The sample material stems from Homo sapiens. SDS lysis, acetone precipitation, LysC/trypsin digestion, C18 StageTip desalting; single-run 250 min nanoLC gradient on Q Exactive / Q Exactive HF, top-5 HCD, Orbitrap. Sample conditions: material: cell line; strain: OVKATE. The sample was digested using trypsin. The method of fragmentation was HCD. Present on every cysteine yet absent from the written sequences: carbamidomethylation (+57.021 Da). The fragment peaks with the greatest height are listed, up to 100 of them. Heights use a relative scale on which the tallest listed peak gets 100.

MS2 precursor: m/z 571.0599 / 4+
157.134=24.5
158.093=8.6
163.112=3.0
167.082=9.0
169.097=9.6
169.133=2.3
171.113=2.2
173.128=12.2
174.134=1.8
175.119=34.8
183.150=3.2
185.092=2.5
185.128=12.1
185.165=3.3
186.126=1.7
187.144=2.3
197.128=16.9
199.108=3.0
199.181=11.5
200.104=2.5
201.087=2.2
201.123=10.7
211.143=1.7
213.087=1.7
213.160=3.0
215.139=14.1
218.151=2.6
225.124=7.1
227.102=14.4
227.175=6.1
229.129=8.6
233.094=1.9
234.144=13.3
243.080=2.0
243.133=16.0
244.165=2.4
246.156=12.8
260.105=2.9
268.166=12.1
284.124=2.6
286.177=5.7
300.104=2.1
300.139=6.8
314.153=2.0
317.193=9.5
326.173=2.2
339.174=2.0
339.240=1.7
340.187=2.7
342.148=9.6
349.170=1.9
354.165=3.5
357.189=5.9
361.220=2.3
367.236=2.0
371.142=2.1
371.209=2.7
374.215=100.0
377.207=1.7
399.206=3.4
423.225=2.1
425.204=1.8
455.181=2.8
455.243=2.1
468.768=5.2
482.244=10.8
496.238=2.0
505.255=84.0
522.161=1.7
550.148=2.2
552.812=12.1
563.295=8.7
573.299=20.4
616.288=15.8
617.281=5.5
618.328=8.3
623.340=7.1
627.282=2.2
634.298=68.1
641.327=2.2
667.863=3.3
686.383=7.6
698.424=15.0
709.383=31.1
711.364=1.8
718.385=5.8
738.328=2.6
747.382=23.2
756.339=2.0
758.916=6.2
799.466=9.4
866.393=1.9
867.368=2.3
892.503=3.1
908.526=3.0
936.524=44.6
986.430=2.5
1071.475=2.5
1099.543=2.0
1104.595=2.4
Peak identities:
175.119	y1 +R
246.156	y2 +A
317.193	y3 +A
374.215	y4 +G
505.255	y5 +M
634.298	y6 +E
747.382	y7 +L
201.123	b2 +VT
698.424	b6
799.466	b7 +T
936.524	b8 +H
468.768	b8 2+
552.812	b10 2+ +PA
618.328	b11 2+ +M
667.863	b12 2+ +V
718.385	b13 2+ +T
158.093	y1-NH3
229.129	y2-NH3
357.189	y4-NH3
616.288	y6-H2O
709.383	b13-H2O 2+
758.916	b14-H2O 2+
173.128	a2
908.526	a8
169.097	int. PA
185.165	int. VL-CO
187.144	int. TL-CO
197.128	int. TL-H2O
200.104	int. GAA
213.160	int. VL
215.139	int. TL
225.124	int. LE-H2O
243.133	int. LE
260.105	int. MGA
300.139	int. PAM
399.206	int. PAMV
174.134	a2 M+1
Ranked matches: {"VTLRLDTHPAMVTVLEMGAAR": "99%"}
Mods: none | Molecular formula: C98H169N29O29S2 | Calculated monoisotopic mass: 2280.2082 Da | Mass error: +1.0 ppm | Intensity explained: 69% | Protein match: Heat shock protein 75 kDa, mitochondrial (TRAP1, Q12931) | Residues: 599-619 | Organism: Homo sapiens | Precursor neutral mass: 2280.210 Da